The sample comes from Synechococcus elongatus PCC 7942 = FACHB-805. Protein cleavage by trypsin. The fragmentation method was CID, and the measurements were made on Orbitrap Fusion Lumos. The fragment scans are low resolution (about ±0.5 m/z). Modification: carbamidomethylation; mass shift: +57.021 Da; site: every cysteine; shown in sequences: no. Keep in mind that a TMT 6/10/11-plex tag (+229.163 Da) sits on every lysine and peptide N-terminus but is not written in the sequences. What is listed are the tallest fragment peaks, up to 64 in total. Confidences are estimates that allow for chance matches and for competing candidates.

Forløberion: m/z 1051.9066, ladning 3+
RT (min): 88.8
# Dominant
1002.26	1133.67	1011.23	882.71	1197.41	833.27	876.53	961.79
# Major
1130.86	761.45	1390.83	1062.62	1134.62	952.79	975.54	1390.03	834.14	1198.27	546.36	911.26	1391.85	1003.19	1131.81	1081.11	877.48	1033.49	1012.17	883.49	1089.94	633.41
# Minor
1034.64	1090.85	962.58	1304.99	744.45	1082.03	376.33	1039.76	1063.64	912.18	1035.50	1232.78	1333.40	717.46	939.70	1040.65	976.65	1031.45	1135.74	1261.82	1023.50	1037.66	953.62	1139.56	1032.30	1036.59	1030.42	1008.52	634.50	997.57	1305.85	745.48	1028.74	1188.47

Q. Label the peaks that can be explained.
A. 376.33 y1+, 546.36 y3+, 633.41 y4+, 634.50 y4+ 13C, 744.45 y5-NH3+, 761.45 y5+, 833.27 b11++, 876.53 y6+, 877.48 y6+ 13C, 882.71 b12++, 911.26 b13++, 961.79 b14++, 975.54 y7+, 976.65 y7+ 13C, 1011.23 b15++, 1033.49 y17++, 1037.66 b16-H2O++, 1062.62 y8+, 1063.64 y8+ 13C, 1081.11 b17-H2O++, 1133.67 y9+, 1134.62 y9+ 13C, 1139.56 b18++, 1197.41 b19++, 1232.78 y10+, 1304.99 b21++, 1333.40 b22++, 1390.03 b23++, 1390.83 y12+, 1391.85 y12+ 13C

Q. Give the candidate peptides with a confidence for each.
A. ILRPESYWFNEVGTVASVDQSGIK
Confidence: near certain
Lower-ranked matches: none close

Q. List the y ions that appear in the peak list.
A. y1, y3, y4, y5, y6, y7, y8, y9, y10, y12 and y17.

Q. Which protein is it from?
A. Photosystem I reaction center subunit IV (psaE, Q31NL7), residues 11 to 34.